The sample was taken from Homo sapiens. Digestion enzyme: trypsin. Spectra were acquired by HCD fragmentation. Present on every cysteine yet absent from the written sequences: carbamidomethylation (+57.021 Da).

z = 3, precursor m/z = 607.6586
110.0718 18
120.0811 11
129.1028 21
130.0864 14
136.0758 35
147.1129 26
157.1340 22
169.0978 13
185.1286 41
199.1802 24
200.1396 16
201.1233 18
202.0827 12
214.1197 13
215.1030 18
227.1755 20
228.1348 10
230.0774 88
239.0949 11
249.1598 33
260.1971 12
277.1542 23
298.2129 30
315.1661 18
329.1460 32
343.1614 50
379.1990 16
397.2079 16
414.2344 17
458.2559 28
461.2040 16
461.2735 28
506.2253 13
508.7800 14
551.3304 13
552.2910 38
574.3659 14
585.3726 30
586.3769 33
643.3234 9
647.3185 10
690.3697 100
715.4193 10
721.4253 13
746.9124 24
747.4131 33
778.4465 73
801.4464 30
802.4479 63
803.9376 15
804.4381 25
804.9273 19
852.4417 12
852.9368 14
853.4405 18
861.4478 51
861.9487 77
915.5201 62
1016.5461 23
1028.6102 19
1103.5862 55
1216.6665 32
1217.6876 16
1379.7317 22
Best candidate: VN[+0.9840]NIYLSTHGFLSNLK [moderate] / VNN[+0.9840]IYLSTHGFLSNLK [very weak]
These differ only in where the modification sits.
Protein's organism: Homo sapiens | Neutral mass: 1819.954 Da
Peak identities (best match):
ion	m/z
y12++	690.3697
int. N[+0.9840]N	230.0774
y15++ 13C	861.9487
y7	778.4465
y10	1103.5862
y15++	861.4478
int. N[+0.9840]NI	343.1614
y10++	552.2910
Imm-Y	136.0758
int. IY-CO	249.1598
y13++ 13C	747.4131
y11	1216.6665
b3	329.1460
y8++	458.2559
y4	461.2735
y1	147.1129
y14++ 13C	804.4381
y13++	746.9124
int. IY	277.1542
y9	1016.5461
y12	1379.7317
y1-H2O	129.1028
Imm-H	110.0718
int. LS	201.1233
b2	215.1030
int. LSN	315.1661
y15-NH3++ 13C	853.4405
int. NI-CO	200.1396
y14++	803.9376
y1-NH3	130.0864
y9++	508.7800
y15-NH3++	852.9368
y6	721.4253
int. N[+0.9840]NIY	506.2253
y2	260.1971
y15-H2O++	852.4417
int. SN	202.0827
Imm-F	120.0811
int. NI	228.1348